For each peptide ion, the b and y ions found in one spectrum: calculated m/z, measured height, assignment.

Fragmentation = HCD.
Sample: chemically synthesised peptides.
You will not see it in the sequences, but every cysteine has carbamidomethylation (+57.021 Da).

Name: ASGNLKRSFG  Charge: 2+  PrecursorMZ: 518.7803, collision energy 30
159.076(200)(b2) 223.108(50)(y2) 310.140(20)(y3) 330.141(130)(b4) 354.214(50)(y6++) 364.214(40)(b7++) 407.730(50)(b8++) 411.235(140)(y7++) 439.746(680)(y8++) 443.225(70)(b5)
466.241(270)(y4) 481.264(160)(b9++) 483.262(1000)(y9++) 594.336(430)(y5) 707.420(210)(y6) 727.421(30)(b7) 814.453(20)(b8) 821.463(70)(y7) 878.484(230)(y8) 965.516(30)(y9)

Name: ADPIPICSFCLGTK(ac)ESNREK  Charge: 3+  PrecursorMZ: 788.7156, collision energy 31
147.113(80)(y1) 187.071(30)(b2) 284.124(370)(b3) 397.208(30)(b4) 546.299(20)(y4) 633.331(80)(y5) 762.374(30)(y6) 799.386(70)(y13++) 879.401(460)(y14++) 932.480(40)(y7)
935.943(100)(y15++) 984.469(1000)(y16++) 1033.527(70)(y8) 1041.011(30)(y17++) 1089.538(30)(y18++) 1090.549(190)(y9) 1203.633(70)(y10) 1363.663(80)(y11) 1510.732(30)(y12) 1597.764(30)(y13)

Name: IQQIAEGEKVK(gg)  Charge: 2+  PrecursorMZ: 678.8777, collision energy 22
242.150(610)(b2) 261.156(400)(y1) 360.224(150)(y2) 370.208(590)(b3) 483.293(320)(b4) 488.319(150)(y3) 554.330(190)(b5) 558.306(290)(y9++) 617.362(70)(y4) 622.336(250)(y10++)
674.383(530)(y5) 683.372(200)(b6) 740.394(50)(b7) 803.426(460)(y6) 869.436(100)(b8) 874.463(1000)(y7) 987.547(460)(y8) 997.531(70)(b9) 1096.600(350)(b10) 1115.605(690)(y9)

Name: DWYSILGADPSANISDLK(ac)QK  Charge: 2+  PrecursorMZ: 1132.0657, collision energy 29
147.113(50)(y1) 275.171(70)(y2) 302.114(560)(b2) 445.277(190)(y3) 465.177(220)(b3) 552.209(240)(b4) 558.361(220)(y4) 621.838(70)(y11++) 665.293(80)(b5) 673.388(110)(y5)
760.420(270)(y6) 778.377(80)(b6) 799.923(40)(y15++) 835.398(40)(b7) 873.504(90)(y7) 906.436(40)(b8) 987.547(130)(y8) 1058.584(60)(y9) 1145.616(50)(y10) 1242.669(1000)(y11)
1357.696(310)(y12) 1428.733(110)(y13) 1485.754(450)(y14) 1598.838(170)(y15)

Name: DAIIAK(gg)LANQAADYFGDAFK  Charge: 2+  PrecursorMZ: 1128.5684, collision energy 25
147.113(70)(y1) 187.071(50)(b2) 294.181(190)(y2) 300.155(620)(b3) 365.218(270)(y3) 413.239(430)(b4) 480.245(80)(y4) 484.277(370)(b5) 537.267(450)(y5) 684.335(380)(y6)
705.373(20)(b13++) 726.414(510)(b6) 786.904(20)(b14++) 839.499(440)(b7) 847.398(460)(y7) 860.439(20)(b15++) 886.934(390)(y15++) 910.536(400)(b8) 922.452(650)(y16++) 946.463(30)(b17++)
962.425(430)(y8) 978.994(690)(y17++) 981.981(50)(b18++) 1024.579(160)(b9) 1033.463(540)(y9) 1035.536(180)(y18++) 1055.516(30)(b19++) 1071.055(90)(y19++) 1104.500(720)(y10) 1152.637(230)(b10)
1223.674(180)(b11) 1232.558(350)(y11) 1294.711(160)(b12) 1346.601(740)(y12) 1409.738(190)(b13) 1417.638(1000)(y13) 1530.722(720)(y14) 1572.802(80)(b14) 1719.870(90)(b15) 1772.860(190)(y15)
1776.891(30)(b16) 1843.897(200)(y16) 1891.918(50)(b17) 1956.981(30)(y17) 1962.956(30)(b18)